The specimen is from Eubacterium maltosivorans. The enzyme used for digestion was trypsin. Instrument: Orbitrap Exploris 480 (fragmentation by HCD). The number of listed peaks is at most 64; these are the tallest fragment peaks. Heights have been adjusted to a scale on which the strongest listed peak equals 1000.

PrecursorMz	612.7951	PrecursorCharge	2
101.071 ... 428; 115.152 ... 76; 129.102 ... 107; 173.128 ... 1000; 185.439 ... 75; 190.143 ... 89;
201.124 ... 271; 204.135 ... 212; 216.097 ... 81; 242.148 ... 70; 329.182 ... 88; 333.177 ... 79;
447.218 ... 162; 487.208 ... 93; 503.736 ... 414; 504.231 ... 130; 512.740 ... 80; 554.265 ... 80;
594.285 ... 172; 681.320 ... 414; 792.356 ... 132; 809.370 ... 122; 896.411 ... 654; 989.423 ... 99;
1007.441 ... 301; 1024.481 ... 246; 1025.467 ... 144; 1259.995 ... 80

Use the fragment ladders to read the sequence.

At charge 2+, a precursor m/z of 612.7951 gives a neutral mass of 1223.576 Da.

y fragments, read from the C-terminus, starting with one water and one proton (19.018):
y2 204.135: +185.117 = tentatively G + K, order unknown
y3 333.177: +129.042 = E
y4 447.218: +114.041 = N
y5 594.285: +147.067 = F
y6 681.320: +87.035 = S
y7 809.370: +128.050 = Q
y8 896.411: +87.041 = S
y9 1024.481: +128.070 = Q
Beyond the last y ion, up to the whole peptide (MH+): 200.10 = tentatively L/I + S, or T + V, order unknown

b series, N-terminal end first, starting from the mass of a proton (1.007):
b2 201.124: +200.117 = tentatively L/I + S, or T + V, order unknown
b3 329.182: +128.058 = Q

The steps fix <200.117>QSQSFNE<185.117>, where a mass stands for residues that they leave open.

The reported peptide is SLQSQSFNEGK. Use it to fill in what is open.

- SL: calculated 200.116, observed 200.117
- GK: calculated 185.116, observed 185.117
Its calculated mass is 1223.578 Da, and the precursor gives 1223.576.

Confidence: 99%
Interpreted peaks: 101.071 [Imm-Q], 129.102 [y1-H2O], 173.128 [a2], 201.124 [b2], 204.135 [y2], 216.097 [internal-QS], 329.182 [b3], 333.177 [y3], 447.218 [y4], 503.736 [y9-H2O(2+)], 504.231 [y9-NH3(2+)], 512.740 [y9(2+)], 594.285 [y5], 681.320 [y6], 792.356 [y7-NH3], 809.370 [y7], 896.411 [y8], 1007.441 [y9-NH3], 1024.481 [y9]